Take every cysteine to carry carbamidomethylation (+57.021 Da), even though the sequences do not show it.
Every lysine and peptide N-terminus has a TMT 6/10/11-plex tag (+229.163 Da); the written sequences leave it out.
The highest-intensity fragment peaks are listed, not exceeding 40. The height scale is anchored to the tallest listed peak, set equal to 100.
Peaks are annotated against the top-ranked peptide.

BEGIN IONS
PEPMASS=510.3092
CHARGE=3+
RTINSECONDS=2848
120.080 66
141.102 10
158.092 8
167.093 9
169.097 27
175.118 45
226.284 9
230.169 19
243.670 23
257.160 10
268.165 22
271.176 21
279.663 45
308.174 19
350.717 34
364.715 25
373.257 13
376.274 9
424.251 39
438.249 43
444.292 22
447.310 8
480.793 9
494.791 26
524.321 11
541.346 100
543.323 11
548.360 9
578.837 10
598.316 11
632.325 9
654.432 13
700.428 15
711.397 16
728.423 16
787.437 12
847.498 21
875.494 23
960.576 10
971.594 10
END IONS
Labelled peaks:
y1 +R 175.12
y3 +VV 373.26
y4 +A 444.29
y5 +P 541.35
y5 2+ 271.18
y6 +L 654.43
y9 +GLF 971.59
b3 2+ +RGD 279.66
b4 2+ +G 308.17
b5 +L 728.42
b5 2+ 364.72
b6 +F 875.49
b6 2+ 438.25
b7 2+ +L 494.79
b8 2+ +P 543.32
b9 2+ +A 578.84
y1-NH3 158.09
y2-NH3 257.16
y5-NH3 524.32
b4-NH3 598.32
b5-NH3 711.40
a5 700.43
a6 847.50
int PA-CO 141.10
int PA 169.10
int PAV 268.17
imm(F) 120.08
intact tag 230.17
Possible identities:
1. RGDGLFLPAVVR (prob. 99%)
Formula: C67[13C]4H118N19[15N]O17
Error: -2.0 ppm
Matched intensity: 79%
Bonds covered: 8 of 11
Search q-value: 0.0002
Organism: Homo sapiens
Residues whose order the peaks leave open: R1-D3

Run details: Biological source: Homo sapiens. Experimental condition: strain: SaOS-2; material: osteosarcoma cells; tmt mix: MST4 overexpression and empty vector control, three replicates each. The peptides result from digestion with trypsin. Acquired on Orbitrap Fusion with HCD.